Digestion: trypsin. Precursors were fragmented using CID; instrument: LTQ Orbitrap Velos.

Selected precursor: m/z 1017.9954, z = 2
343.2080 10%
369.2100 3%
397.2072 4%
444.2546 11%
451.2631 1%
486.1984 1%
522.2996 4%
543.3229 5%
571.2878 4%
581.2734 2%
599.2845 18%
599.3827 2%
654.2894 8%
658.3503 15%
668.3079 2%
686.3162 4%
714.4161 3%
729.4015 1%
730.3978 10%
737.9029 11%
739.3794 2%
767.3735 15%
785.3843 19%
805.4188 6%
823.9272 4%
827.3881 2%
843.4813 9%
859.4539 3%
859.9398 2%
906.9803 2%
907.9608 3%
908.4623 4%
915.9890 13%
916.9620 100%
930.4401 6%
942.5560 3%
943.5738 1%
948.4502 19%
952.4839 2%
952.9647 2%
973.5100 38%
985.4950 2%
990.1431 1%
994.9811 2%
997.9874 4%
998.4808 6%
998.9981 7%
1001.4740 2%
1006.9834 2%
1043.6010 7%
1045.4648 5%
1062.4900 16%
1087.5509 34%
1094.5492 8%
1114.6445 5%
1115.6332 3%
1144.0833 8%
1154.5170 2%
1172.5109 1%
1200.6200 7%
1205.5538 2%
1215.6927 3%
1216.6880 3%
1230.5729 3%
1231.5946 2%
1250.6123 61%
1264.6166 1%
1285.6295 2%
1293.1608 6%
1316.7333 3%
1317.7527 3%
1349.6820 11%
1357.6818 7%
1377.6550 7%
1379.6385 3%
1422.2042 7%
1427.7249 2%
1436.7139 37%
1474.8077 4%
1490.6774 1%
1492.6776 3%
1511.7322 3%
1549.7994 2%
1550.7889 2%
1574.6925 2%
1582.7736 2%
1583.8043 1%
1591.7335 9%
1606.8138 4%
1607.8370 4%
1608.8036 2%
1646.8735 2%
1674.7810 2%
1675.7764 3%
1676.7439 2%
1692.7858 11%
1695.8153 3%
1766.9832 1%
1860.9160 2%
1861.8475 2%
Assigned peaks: {"343.2080": "y3 +PAR", "444.2546": "y4 +T", "543.3229": "y5 +V", "658.3503": "y6 +D", "805.4188": "y7 +F", "973.5100": "y9 +PA", "1087.5509": "y10 +N", "1250.6123": "y11 +Y", "1349.6820": "y12 +V", "1436.7139": "y13 +S", "1549.7994": "y14 +I", "1606.8138": "y15 +G", "916.9620": "y17++ +PE", "952.4839": "y18++ +A", "486.1984": "b5", "599.2845": "b6 +I", "686.3162": "b7 +S", "785.3843": "b8 +V", "948.4502": "b9 +Y", "1062.4900": "b10 +N", "1230.5729": "b12 +PA", "1377.6550": "b13 +F", "1492.6776": "b14 +D", "1591.7335": "b15 +V", "1692.7858": "b16 +T", "907.9608": "y17-H2O++", "581.2734": "b6-H2O", "668.3079": "b7-H2O", "767.3735": "b8-H2O", "930.4401": "b9-H2O", "1045.4648": "b10-NH3", "1674.7810": "b16-H2O", "1675.7764": "b16-NH3", "571.2878": "a6", "369.2100": "int. VTPA", "397.2072": "int. PEGI", "908.4623": "y17-H2O++ 13C"}
Putative IDs:
* MAPEGISVYNPAFDVTPAR (0.99)
Formula: C91H139N23O28S
Calculated monoisotopic mass: 2033.9881 Da
Mass error: -5.8 ppm
Cleavages seen: 14 of 18
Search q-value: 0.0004
Order not fixed by the main ion series: P3-E4, P11-A12, P17-R19